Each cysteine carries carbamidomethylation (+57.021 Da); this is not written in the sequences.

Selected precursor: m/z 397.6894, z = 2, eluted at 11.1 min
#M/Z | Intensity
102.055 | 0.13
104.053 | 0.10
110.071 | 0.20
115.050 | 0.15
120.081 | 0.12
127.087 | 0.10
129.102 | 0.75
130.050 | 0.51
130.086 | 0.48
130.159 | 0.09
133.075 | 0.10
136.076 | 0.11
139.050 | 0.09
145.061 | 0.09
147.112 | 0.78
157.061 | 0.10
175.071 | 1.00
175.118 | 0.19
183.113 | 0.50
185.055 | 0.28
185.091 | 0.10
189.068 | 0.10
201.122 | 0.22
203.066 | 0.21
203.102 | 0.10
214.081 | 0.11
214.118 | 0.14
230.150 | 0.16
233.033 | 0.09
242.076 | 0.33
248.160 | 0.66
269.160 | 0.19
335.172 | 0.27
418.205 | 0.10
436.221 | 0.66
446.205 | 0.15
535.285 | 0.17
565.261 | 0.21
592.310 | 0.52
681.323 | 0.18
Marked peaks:
immonium M	104.053
y1-H2O+	129.102
y1-NH3+	130.086
internal SG	145.061
y1+	147.112
a2+	175.071
b2-H2O+	185.055
internal GM	189.068
b2+	203.066
internal GVG	214.118
y2-H2O+	230.150
b3-H2O+	242.076
y2+	248.160
y4+	436.221
y5+	535.285
y6+	592.310
Assignment: DSGVGMTK - very strong
Formula: C31H55N9O13S
Explained intensity: 61%
Cleavages seen: 5 of 7
Source protein: Hsp90 family chaperone (DASC09_009120, A0AAV5QG49)
Residues whose order the peaks leave open: D1-S2, G5-M6

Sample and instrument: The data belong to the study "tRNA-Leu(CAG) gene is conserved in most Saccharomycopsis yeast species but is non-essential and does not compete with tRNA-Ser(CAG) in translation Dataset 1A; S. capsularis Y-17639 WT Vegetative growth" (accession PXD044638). The sample derives from Saccharomycopsis capsularis. Sample details: strain: NRRL Y-17639; genotype: wild type; material: cells; medium: YPD agar; time: vegetative growth, 3 days. The sample was digested using trypsin. The peptide ions were fragmented by HCD; the mass spectrometer was Q Exactive.